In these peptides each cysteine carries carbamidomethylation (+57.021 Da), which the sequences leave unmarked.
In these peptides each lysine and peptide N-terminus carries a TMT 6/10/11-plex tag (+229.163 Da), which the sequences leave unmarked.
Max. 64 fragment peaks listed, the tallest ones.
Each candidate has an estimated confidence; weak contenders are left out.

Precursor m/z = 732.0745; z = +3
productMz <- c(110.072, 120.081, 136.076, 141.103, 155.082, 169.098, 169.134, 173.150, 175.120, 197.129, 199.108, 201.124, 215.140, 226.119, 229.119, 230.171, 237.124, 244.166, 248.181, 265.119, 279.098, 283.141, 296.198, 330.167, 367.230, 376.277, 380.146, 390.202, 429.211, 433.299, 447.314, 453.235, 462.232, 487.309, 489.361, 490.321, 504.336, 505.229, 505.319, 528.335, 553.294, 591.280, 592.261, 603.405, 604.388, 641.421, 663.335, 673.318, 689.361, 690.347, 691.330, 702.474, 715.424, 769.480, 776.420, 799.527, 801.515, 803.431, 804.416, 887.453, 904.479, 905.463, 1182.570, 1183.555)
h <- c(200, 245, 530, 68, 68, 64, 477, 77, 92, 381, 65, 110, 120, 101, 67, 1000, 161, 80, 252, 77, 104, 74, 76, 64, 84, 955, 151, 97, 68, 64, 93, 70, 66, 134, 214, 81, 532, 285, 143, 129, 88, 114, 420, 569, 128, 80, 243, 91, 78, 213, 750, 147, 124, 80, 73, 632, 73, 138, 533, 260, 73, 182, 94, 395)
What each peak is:
376.277  y(1)
504.336  y(2)
603.405  y(3)
702.474  y(4)
799.527  y(5)
390.202  b(1)
591.280  b(3)
690.347  b(4)
803.431  b(5)
904.479  b(6)
487.309  y(2)-NH3
673.318  b(4)-NH3
887.453  b(6)-NH3
296.198  PVV internal
136.076  imm(Y)
230.171  whole tag
Peptide matches:
  CNSVLTYNLTPVVQK (good)
Theoretical neutral mass: 2193.2233 Da | Mass error: -9.9 ppm | Share of listed intensity explained: 42% | Bond coverage: 10 of 14 | Protein match: Lysosome-associated membrane glycoprotein 2 (Lamp2, P17047) | Residues: 149-163 | Organism: Mus musculus | Residues the ladder does not order: N2-S3, Y7-T10

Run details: Organism(s): Mus musculus.